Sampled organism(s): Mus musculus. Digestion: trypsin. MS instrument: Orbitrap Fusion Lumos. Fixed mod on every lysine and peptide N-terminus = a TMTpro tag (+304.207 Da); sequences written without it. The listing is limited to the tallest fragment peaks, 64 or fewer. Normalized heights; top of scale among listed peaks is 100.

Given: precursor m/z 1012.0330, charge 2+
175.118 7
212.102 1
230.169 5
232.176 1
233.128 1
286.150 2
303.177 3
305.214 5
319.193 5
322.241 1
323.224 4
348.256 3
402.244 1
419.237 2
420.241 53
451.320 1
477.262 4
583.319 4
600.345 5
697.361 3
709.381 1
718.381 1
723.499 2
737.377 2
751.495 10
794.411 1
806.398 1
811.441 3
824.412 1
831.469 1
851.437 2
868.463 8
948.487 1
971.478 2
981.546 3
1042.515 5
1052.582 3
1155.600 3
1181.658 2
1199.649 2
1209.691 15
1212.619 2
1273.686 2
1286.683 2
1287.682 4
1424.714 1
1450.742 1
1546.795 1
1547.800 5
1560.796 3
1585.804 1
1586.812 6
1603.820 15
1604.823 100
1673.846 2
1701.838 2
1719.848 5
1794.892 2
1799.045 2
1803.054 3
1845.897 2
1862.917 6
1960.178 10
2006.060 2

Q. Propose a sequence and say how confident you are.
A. N(deam)GPYSFALGPNPTVQR
Confidence: confident

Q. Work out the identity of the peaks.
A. 175.118 = y1, 212.102 = PN internal, 286.150 = y2-NH3, 303.177 = y2, 305.214 = cleaved tag, 402.244 = y3, 420.241 = b1, 477.262 = b2, 583.319 = y5-NH3, 600.345 = y5, 697.361 = y6-NH3, 709.381 = a4, 737.377 = b4, 794.411 = y7-NH3, 806.398 = b5-H2O, 811.441 = y7, 824.412 = b5, 851.437 = y8-NH3, 868.463 = y8, 971.478 = b6, 981.546 = y9, 1042.515 = b7, 1052.582 = y10, 1155.600 = b8, 1199.649 = y11, 1212.619 = b9, 1286.683 = y12, 1546.795 = y14, 1585.804 = y15-H2O, 1603.820 = y15

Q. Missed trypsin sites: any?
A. Missed cleavages: none.

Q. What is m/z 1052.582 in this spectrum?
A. m/z 1052.582, ion y10, the last 10 residues (ALGPNPTVQR), charge 1+.

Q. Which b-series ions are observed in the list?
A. b1, b2, b4, b5, b6, b7, b8 and b9.